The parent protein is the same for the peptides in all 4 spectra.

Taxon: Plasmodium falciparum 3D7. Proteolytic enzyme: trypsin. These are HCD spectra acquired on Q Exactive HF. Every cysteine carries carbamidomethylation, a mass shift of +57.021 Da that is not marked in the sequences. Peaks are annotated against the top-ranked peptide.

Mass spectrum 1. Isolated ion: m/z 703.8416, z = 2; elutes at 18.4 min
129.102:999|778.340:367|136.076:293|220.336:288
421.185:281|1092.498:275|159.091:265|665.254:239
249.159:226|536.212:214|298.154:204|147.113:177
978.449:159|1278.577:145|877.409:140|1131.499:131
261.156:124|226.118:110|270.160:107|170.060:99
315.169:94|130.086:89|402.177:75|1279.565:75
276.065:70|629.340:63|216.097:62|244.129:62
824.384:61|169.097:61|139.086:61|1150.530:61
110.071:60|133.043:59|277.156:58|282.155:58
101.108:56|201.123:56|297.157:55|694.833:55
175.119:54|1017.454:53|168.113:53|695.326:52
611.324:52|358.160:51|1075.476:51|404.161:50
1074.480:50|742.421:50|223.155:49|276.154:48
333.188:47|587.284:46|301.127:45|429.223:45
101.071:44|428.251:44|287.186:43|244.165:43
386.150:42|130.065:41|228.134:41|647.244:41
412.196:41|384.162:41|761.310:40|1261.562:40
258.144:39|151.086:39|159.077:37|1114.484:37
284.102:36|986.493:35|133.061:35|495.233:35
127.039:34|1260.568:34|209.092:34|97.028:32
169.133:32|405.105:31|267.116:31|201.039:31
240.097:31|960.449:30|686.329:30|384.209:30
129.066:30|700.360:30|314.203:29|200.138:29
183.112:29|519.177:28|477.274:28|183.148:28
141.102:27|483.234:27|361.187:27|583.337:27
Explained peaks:
ion	m/z
y1	147.11
y2	261.16
y3	421.19
y4	536.21
y5	665.25
y6	778.34
y7	877.41
y8	978.45
y9	1092.50
y10	1278.58
b3	429.22
b5	629.34
b6	742.42
b8	986.49
b10	1260.57
y1-H2O	129.10
y1-NH3	130.09
y2-NH3	244.13
y3-NH3	404.16
y5-H2O	647.24
y6-NH3	761.31
y8-H2O	960.45
y9-H2O	1074.48
y9-NH3	1075.48
y10-NH3	1261.56
b2-NH3	298.15
b3-NH3	412.20
b5-H2O	611.32
a1	101.11
a2	287.19
precursor-H2O 2+	694.83
precursor-NH3 2+	695.33
internal TV-H2O	183.11
internal TV	201.12
internal NT	216.10
internal DC	276.07
internal WN	301.13
internal IED	358.16
internal WNT	402.18
internal EDC	405.11
internal NTVI	428.25
imm(C(cam))	133.04
imm(W)	159.09
Best match: KWNTVIEDCNK (confidence 0.99)

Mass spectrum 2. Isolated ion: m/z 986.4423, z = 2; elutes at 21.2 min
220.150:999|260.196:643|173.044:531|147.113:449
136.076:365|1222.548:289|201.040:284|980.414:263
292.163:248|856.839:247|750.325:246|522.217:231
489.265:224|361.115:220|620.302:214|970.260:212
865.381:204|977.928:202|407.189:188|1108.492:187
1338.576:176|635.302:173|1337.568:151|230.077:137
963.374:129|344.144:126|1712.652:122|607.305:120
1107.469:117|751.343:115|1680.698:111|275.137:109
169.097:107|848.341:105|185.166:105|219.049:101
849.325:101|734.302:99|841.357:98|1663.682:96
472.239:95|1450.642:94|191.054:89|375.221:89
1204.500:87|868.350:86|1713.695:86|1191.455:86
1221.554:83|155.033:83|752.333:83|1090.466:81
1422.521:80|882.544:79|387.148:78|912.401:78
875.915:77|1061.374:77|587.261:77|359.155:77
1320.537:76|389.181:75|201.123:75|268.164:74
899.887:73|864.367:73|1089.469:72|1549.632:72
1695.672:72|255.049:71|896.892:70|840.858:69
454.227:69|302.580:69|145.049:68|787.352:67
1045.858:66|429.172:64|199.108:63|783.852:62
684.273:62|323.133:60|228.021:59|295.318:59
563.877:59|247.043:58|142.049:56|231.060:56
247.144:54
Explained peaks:
ion	m/z
y1	147.11
y2	260.20
y3	375.22
y4	489.27
y5	620.30
y6	751.34
y7	865.38
y8	980.41
y9	1108.49
y10	1222.55
y11	1337.57
y12	1450.64
y14	1680.70
y14 2+	840.86
b2	292.16
b3	407.19
b4	522.22
b5	635.30
b6	750.33
b7	864.37
b9	1107.47
b10	1221.55
b14	1712.65
b14 2+	856.84
y4-NH3	472.24
y6-NH3	734.30
y8-NH3	963.37
y11-NH3	1320.54
y14-NH3	1663.68
b2-NH3	275.14
b3-H2O	389.18
b9-H2O	1089.47
b9-NH3	1090.47
b10-NH3	1204.50
b14-NH3	1695.67
b14-NH3 2+	848.34
a5	607.31
precursor-NH3 2+	977.93
internal DN	230.08
internal DD	231.06
internal DDL	344.14
internal KDD	359.16
internal DNM	361.12
imm(Y)	136.08
y14 2+ isotope	841.36
y11 isotope	1338.58
Best match: YKDDLDNKDNMMNDIK (confidence 0.99)

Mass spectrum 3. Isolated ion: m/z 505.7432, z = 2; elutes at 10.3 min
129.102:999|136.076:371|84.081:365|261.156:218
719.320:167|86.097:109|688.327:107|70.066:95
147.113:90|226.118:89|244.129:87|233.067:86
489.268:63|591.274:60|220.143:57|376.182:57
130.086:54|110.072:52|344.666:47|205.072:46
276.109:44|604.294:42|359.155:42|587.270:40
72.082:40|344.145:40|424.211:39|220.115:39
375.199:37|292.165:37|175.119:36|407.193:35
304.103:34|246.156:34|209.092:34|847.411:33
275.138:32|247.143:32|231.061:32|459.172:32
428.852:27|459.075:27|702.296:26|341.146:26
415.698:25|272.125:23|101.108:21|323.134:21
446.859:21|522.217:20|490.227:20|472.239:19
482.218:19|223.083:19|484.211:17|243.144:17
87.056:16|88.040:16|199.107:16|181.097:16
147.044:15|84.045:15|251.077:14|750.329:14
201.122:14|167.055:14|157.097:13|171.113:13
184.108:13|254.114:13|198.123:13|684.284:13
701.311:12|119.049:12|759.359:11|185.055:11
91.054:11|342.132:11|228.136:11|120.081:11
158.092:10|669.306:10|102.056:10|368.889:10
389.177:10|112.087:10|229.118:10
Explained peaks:
ion	m/z
y1	147.11
y2	261.16
y3	376.18
y4	489.27
y5	604.29
y6	719.32
y7	847.41
y7 2+	424.21
b2	292.17
b3	407.19
b4	522.22
b6	750.33
y1-H2O	129.10
y1-NH3	130.09
y2-H2O	243.14
y2-NH3	244.13
y3-NH3	359.16
y4-NH3	472.24
y5-NH3	587.27
y6-H2O	701.31
y6-NH3	702.30
y7-NH3 2+	415.70
b2-NH3	275.14
b3-H2O	389.18
internal DDL	344.15
internal DDLD	459.17
imm(K-NH3)	84.08
imm(L/I)	86.10
imm(N)	87.06
imm(D)	88.04
imm(K)	101.11
imm(Y)	136.08
Best match: YKDDLDNK (confidence 0.99)

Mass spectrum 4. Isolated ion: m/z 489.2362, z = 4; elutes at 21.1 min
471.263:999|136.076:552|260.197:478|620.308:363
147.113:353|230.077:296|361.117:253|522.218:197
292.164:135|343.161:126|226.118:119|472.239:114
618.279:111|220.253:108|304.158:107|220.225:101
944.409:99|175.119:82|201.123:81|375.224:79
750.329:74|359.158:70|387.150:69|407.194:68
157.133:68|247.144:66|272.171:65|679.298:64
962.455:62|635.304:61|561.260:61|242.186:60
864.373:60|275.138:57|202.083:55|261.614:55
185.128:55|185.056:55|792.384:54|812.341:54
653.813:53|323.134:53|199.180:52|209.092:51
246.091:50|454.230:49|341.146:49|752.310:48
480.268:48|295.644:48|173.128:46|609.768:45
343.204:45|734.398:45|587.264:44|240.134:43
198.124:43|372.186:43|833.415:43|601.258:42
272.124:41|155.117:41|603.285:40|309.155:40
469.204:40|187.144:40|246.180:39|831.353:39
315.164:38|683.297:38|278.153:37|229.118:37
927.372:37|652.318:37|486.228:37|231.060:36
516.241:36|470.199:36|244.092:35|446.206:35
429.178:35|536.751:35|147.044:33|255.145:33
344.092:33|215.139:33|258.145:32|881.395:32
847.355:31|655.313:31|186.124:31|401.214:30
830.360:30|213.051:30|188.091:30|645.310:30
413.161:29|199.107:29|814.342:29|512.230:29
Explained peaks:
ion	m/z
y1	147.11
y2	260.20
y3	375.22
y5	620.31
y7	833.42
y8	962.46
b2	292.16
b3	407.19
b4	522.22
b4 2+	261.61
b5	635.30
b6	750.33
b7	864.37
b9 2+	561.26
b10 2+	618.28
b15 3+	603.29
y2-H2O	242.19
y4-NH3	472.24
b2-NH3	275.14
b5-H2O 2+	309.16
b7-NH3	847.36
b10-NH3 2+	609.77
internal DL-CO	201.12
internal DN-CO	202.08
internal DL	229.12
internal DN	230.08
internal DD	231.06
internal KE-H2O	240.13
internal EN	244.09
internal MN	246.09
internal KE	258.15
internal LDN	343.16
internal KDD	359.16
internal MND	361.12
internal NKE	372.19
internal NKEN	486.23
imm(Y)	136.08
Best match: YKDDLDNKENVMNDIK (confidence 0.99)

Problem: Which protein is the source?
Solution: Tetratricopeptide repeat protein, putative (PF3D7_1241900, Q8I510).

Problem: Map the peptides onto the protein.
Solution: YKDDLDNK (221-228), YKDDLDNKDNMMNDIK (221-236), YKDDLDNKENVMNDIK (263-278), KWNTVIEDCNK (556-566).

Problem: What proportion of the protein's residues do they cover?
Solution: Together they cover 43 out of 676 residues (6%).